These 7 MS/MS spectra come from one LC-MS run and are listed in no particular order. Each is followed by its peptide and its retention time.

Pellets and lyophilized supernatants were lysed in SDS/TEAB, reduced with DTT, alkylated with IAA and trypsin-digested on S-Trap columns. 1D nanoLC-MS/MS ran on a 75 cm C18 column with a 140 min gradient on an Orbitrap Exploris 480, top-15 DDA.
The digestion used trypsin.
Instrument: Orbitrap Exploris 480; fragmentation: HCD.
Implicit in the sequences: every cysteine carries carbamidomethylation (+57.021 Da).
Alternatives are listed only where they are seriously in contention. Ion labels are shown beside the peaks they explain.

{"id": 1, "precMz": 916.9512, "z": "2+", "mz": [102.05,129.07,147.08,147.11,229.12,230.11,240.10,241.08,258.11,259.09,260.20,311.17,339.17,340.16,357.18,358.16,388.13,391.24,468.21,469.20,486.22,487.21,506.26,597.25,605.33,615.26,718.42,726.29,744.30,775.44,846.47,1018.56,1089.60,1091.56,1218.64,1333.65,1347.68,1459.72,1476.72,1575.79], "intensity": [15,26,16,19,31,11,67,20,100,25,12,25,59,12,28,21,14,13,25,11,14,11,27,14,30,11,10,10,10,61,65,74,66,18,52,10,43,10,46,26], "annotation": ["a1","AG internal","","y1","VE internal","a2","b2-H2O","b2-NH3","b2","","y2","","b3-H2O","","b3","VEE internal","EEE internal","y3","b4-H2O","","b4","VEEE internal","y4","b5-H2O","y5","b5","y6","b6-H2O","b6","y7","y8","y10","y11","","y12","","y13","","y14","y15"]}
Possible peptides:
1) EQVEEEATAAGIVDMIK (prob. 0.99)
RT: 91.2 min

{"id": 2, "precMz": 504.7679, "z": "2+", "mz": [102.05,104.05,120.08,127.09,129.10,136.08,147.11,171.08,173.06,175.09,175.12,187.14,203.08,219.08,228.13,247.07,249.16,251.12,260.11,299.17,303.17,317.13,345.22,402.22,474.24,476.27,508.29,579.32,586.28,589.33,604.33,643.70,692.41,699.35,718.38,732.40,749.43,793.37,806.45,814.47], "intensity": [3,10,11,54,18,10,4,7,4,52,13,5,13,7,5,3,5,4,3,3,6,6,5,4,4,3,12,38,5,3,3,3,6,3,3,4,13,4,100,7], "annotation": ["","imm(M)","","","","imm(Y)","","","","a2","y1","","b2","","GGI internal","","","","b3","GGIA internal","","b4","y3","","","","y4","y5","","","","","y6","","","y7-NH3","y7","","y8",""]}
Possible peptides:
1) AMGGIAYGLR (prob. 0.99)
RT: 59.2 min

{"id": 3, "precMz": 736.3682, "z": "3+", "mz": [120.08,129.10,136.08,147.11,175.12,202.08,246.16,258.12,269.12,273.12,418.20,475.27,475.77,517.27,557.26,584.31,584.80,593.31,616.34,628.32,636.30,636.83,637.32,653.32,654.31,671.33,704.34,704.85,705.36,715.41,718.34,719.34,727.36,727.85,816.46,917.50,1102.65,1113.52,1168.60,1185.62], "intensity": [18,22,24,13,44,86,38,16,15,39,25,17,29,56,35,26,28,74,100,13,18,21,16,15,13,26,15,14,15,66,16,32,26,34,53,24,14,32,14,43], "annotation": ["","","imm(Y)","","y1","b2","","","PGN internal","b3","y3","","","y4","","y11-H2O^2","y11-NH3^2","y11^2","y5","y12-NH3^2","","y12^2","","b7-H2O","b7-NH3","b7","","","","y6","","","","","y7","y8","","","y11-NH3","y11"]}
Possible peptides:
1) SNAPTTVYTSPGNTTVVVQDR (prob. 0.99)
RT: 61.5 min

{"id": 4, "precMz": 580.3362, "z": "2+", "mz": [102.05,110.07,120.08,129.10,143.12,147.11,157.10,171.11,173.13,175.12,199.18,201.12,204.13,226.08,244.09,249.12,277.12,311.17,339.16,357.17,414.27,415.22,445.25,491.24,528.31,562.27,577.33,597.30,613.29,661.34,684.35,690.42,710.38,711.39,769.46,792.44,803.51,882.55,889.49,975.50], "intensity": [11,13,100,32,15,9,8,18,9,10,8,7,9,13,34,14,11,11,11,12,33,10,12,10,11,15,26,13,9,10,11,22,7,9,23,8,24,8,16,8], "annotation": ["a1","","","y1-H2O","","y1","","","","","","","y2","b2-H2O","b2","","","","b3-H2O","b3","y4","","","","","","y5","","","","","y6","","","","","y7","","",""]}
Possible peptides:
1) ENILIYPIGK (prob. 0.99)
Probably mixed in: FGGAEVFIKPASHGTGVVAGGAMR/4 at m/z 579.80, with 175.12 (y1), 491.24 (y5), 562.27 (y6), 661.34 (y7), 975.50 (y11)
RT: 80.3 min

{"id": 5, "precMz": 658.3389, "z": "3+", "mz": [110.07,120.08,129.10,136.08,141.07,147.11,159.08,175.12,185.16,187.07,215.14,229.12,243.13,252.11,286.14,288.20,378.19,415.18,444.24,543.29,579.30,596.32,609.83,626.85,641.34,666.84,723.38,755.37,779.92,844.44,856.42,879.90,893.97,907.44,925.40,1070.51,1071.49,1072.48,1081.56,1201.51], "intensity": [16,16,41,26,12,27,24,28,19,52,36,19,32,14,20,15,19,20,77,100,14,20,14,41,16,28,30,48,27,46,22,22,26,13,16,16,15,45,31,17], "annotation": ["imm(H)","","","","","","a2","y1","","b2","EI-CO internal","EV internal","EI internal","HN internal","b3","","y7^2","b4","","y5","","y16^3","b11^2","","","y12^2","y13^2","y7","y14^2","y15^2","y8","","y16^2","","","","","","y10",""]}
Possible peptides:
1) GEVEIIHNPKTPDPVGDR (prob. 0.99)
RT: 50.2 min

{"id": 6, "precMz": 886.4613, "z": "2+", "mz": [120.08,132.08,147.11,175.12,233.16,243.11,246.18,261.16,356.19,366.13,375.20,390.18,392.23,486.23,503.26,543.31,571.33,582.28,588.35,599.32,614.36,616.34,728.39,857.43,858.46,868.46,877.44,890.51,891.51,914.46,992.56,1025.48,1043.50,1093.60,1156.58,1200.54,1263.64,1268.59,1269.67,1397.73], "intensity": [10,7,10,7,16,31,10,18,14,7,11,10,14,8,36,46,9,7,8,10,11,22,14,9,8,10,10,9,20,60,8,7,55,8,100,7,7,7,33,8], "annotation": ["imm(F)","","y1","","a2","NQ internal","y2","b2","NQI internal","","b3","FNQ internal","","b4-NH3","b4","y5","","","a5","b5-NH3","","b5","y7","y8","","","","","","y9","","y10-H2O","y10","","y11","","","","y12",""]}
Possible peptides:
1) LFNQILEGENAPAEVK (prob. 0.99)
RT: 77.6 min

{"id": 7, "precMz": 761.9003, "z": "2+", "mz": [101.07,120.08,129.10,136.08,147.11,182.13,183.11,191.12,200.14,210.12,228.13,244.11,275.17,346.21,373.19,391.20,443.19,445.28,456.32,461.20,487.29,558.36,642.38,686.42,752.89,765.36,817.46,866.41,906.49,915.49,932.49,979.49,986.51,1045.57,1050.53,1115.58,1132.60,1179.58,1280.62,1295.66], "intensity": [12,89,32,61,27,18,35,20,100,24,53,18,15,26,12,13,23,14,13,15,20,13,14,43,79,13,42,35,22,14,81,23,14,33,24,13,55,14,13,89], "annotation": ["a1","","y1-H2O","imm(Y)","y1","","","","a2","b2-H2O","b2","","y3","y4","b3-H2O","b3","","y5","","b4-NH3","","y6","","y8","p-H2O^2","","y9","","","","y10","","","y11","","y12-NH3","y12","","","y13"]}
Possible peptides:
1) QVYSLDMGALVAGAK (prob. 0.99)
Probably mixed in: GWTEALTM[Oxidation]MPVGSK/2 at m/z 762.37, with 244.11 (b2), 487.29 (y5), 765.36 (y7), 866.41 (y8), 979.49 (y9), 1050.53 (y10), 1179.58 (y11), 1280.62 (y12)
RT: 86.9 min